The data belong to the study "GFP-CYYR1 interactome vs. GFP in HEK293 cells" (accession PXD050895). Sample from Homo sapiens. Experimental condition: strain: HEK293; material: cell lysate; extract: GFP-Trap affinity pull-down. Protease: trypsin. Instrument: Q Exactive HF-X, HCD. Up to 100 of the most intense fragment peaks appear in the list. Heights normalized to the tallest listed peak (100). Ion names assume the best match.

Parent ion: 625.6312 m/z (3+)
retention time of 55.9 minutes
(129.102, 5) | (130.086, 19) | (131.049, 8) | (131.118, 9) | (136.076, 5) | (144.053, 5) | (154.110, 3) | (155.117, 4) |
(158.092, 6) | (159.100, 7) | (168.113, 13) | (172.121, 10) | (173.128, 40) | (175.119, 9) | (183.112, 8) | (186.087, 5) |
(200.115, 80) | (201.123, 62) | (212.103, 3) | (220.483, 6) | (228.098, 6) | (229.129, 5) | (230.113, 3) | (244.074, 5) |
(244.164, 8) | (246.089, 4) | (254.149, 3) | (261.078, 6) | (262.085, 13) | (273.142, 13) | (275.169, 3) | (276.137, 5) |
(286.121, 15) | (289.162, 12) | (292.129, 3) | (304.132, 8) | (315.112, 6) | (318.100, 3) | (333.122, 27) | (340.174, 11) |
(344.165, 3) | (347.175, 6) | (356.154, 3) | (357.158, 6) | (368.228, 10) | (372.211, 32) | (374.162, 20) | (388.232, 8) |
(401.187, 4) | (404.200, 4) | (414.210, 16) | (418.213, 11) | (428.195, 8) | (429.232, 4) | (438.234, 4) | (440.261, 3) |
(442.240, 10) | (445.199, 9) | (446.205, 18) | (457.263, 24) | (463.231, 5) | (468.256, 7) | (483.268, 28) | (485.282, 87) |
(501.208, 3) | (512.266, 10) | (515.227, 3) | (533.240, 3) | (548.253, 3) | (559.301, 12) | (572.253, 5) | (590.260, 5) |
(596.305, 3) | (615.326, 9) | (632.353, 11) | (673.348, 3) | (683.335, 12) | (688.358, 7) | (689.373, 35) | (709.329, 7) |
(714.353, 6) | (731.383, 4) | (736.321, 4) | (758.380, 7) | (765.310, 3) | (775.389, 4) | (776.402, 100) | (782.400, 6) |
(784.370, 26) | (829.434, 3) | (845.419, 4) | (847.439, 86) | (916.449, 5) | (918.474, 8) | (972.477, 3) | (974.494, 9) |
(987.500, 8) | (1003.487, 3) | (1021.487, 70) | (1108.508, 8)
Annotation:
129.102,y1-H2O
130.086,y1-NH3
136.076,immonium Y
158.092,a2
186.087,b2
275.169,y2
356.154,b4-H2O
374.162,b4
438.234,y3
596.305,y5
683.335,y6
765.310,b7
782.400,y7
Sequences that fit:
- NASTFEDVTQVSSAYQK - 0.90
Modified residues: none
Monoisotopic mass: 1873.8694 Da
Explained intensity: 7%
From protein: Src substrate cortactin (CTTN, Q14247)
Protein positions: 320-336
Taxon: Homo sapiens
Observed mass: 1873.872 Da
Residues whose order the peaks leave open: N1-A2, S3-T4, F5-D7, V8-Q10, S13-A14, Q16-K17